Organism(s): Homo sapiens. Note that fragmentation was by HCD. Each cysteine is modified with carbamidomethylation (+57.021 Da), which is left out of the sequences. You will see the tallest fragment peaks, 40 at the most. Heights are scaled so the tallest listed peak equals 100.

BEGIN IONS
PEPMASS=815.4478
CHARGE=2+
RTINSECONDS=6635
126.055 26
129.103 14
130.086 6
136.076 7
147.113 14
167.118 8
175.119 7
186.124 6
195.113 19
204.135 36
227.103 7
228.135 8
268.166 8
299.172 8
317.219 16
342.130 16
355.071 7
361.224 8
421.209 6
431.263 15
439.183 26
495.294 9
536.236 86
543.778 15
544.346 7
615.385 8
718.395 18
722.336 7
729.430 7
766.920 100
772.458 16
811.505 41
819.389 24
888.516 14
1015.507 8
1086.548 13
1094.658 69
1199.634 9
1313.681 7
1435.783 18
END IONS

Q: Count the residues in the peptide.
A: Peptide length = 16 residues.

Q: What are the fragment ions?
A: 147.11 (y(1) +K), 204.14 (y(2) +G), 317.22 (y(3) +I), 431.26 (y(4) +N), 544.35 (y(5) +L), 615.39 (y(6) +A), 811.51 (y(8) +PV), 1094.66 (y(11) +PSV), 1435.78 (y(14) +PED), 718.40 (y(14) 2+), 766.92 (y(15) 2+ +P), 195.11 (b(2) +PP), 421.21 (b(4) +PE), 536.24 (b(5) +D), 819.39 (b(8) +PSV), 1015.51 (b(10) +PV), 1086.55 (b(11) +A), 1199.63 (b(12) +L), 1313.68 (b(13) +N), 129.10 (y(1)-H2O), 130.09 (y(1)-NH3), 186.12 (y(2)-H2O), 167.12 (a(2)), 227.10 (internal PE), 228.14 (internal LN), 268.17 (internal PVA), 299.17 (internal ALN), 342.13 (internal PED), 439.18 (internal PPED), 495.29 (internal PVALN)

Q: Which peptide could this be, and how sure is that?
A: PPPEDPSVPVALNIGK, probability 0.99

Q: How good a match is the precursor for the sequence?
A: The expected m/z is 815.4460, making the error +2.3 ppm.

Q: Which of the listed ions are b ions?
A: b2, b4, b5, b8, b10, b11, b12 and b13.

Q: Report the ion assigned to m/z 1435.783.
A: The ion y(14) accounts for m/z 1435.783: the last 14 residues (PEDPSVPVALNIGK), charge 1+.